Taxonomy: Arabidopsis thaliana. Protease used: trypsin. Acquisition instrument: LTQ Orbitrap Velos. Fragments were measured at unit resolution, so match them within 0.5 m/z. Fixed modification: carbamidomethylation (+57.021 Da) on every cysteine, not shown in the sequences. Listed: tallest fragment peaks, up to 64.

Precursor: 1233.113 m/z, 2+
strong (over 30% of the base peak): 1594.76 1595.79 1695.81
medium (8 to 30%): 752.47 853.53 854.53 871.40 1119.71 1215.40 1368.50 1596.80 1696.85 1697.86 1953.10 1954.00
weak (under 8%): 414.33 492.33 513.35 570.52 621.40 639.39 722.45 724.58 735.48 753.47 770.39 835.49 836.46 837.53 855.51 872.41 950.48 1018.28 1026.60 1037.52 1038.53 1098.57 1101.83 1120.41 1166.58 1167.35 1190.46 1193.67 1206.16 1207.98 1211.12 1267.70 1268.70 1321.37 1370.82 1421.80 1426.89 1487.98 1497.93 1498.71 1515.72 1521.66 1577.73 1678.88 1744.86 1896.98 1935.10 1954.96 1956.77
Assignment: NLWVGSLTPETTESDLTELFGR 99%
Modified residues: none
Molecular formula: C109H169N27O38
Explained intensity: 72%
Bond coverage: 14 of 21
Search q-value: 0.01
Precursor neutral mass: 2464.211 Da
Cleavage: one end was not made by the enzyme
Order not fixed by the main ion series: N1-L2, G5-L7, P9-E10, L19-R22
Fragment ions: 492.33 -> y4 | 621.40 -> y5 | 722.45 -> y6 | 835.49 -> y7 | 1037.52 -> y9 | 1166.58 -> y10 | 1267.70 -> y11 | 1368.50 -> y12 | 1594.76 -> y14 | 1695.81 -> y15 | 1953.10 -> y18 | 1026.60 -> y19²⁺ | 1119.71 -> y20²⁺ | 414.33 -> b3 | 513.35 -> b4 | 770.39 -> b7 | 871.40 -> b8 | 1515.72 -> b14 | 1577.73 -> y14-NH3 | 1678.88 -> y15-NH3 | 639.39 -> b6-H2O | 752.47 -> b7-H2O | 853.53 -> b8-H2O | 1498.71 -> b14-NH3 | 1956.77 -> b18-NH3 | 872.41 -> b8 13C | 1038.53 -> y9 13C | 1268.70 -> y11 13C | 1595.79 -> y14 13C | 1696.85 -> y15 13C | 1954.00 -> y18 13C